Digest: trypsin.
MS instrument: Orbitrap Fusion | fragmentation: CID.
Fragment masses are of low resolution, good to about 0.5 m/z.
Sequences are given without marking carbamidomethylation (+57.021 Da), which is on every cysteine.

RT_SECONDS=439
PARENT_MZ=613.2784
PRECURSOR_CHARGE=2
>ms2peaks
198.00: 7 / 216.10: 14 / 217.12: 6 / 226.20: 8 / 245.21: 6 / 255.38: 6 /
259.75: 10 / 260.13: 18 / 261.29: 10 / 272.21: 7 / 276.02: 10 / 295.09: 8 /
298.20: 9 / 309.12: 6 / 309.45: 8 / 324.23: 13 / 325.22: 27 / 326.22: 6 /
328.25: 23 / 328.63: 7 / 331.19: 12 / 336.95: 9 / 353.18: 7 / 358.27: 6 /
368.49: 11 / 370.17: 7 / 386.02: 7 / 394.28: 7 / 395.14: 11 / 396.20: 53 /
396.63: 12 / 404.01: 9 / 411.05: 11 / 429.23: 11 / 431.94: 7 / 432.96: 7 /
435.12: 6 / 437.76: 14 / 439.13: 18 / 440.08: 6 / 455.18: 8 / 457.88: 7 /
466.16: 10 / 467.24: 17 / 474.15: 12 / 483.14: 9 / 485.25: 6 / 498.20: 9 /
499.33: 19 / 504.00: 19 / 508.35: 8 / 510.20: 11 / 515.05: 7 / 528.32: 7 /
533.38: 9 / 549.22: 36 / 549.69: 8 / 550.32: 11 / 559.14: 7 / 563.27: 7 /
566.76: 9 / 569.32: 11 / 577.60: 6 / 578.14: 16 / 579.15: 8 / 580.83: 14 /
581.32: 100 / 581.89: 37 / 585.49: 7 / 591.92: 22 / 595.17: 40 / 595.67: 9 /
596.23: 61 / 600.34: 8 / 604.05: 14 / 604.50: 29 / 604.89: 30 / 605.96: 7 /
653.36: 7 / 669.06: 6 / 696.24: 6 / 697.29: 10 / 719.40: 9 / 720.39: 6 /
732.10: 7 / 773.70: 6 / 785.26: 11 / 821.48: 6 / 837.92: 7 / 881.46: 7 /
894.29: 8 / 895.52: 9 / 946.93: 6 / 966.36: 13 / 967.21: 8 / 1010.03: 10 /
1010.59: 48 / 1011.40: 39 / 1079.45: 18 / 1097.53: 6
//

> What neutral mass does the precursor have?
A neutral mass of 1224.542 Da follows from (m/z − 1.00728) × 2.

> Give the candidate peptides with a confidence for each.
SKDAQM(ox)CELK, 99%

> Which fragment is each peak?
mz,ion
216.10,b_2
260.13,y_2
331.19,b_3
549.22,y_4
604.50,prec-H2O++
696.24,y_5
895.52,y_7
966.36,b_8
967.21,b_8 M+1
1010.59,y_8
1079.45,b_9